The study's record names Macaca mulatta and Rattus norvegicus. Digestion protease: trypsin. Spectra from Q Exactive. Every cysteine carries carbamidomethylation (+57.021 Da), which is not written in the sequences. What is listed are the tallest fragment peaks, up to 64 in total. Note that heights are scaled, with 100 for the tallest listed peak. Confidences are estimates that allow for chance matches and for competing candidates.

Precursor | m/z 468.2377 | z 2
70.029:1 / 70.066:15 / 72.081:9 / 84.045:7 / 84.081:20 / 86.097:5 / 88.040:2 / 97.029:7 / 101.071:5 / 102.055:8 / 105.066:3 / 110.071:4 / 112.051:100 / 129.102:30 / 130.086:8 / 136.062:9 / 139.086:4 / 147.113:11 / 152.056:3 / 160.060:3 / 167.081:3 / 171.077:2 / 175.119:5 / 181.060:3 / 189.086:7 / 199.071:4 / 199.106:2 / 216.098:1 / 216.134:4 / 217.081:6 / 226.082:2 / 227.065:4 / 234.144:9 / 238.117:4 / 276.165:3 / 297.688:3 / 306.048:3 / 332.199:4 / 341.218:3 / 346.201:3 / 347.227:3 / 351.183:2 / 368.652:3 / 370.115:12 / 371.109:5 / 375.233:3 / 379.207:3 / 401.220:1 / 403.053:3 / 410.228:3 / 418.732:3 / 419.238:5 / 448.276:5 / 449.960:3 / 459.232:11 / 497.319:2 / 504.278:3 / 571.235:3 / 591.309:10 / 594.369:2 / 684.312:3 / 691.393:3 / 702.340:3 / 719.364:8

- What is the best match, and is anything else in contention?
  EDDKTLSK
Conf.: confident

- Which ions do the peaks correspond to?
  imm. E-H2O: 84.045
imm. K-NH3: 84.081
imm. L/I: 86.097
imm. D: 88.040
a1: 102.055
y1-H2O: 129.102
y1-NH3: 130.086
y1: 147.113
y2-H2O: 216.134
a2: 217.081
b2-H2O: 227.065
y2: 234.144
y6++: 346.201
y3: 347.227
y4: 448.276
precursor-H2O++: 459.232
b5-H2O: 571.235
b6-H2O: 684.312
y6: 691.393
b6: 702.340